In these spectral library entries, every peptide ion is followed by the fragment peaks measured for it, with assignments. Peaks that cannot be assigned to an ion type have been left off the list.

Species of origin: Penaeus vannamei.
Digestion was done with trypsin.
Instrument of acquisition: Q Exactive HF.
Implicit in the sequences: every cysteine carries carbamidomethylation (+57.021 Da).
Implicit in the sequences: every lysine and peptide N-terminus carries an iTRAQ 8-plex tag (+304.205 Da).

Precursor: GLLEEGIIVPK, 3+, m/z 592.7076
	102.055 8 <E immonium>
	185.164 5 <internal IV-CO>
	187.071 2 <internal EG>
	213.159 2 <internal IV>
	243.134 2 <internal LE>
	259.092 5 <internal EE>
	274.688 41 <y2(2+)>
	305.209 8 <tag ion>
	316.112 4 <internal EEG>
	362.231 5 <b1>
	447.323 3 <a2>
	451.315 39 <y1>
	475.316 15 <b2>
	530.358 3 <y2-H2O>
	548.368 100 <y2>
	560.403 2 <a3>
	588.403 15 <b3>
	647.435 9 <y3>
	717.443 15 <b4>
	760.519 5 <y4>
	846.482 8 <b5>
	903.506 69 <b6>
	988.592 7 <a7>
	1016.590 40 <b7>
	1129.680 8 <b8>
Certainty: 99%

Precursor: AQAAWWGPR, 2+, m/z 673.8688
	101.071 5 <Q immonium>
	112.087 5 <R-NH3 immonium>
	159.091 100 <W immonium>
	175.119 41 <y1>
	255.145 4 <y2-NH3>
	312.164 6 <y3-NH3>
	329.192 5 <y3>
	376.246 12 <b1>
	504.304 4 <b2>
	646.378 5 <b4>
	832.468 4 <b5>
	843.424 6 <y7>
	971.489 8 <y8>
Certainty: 99%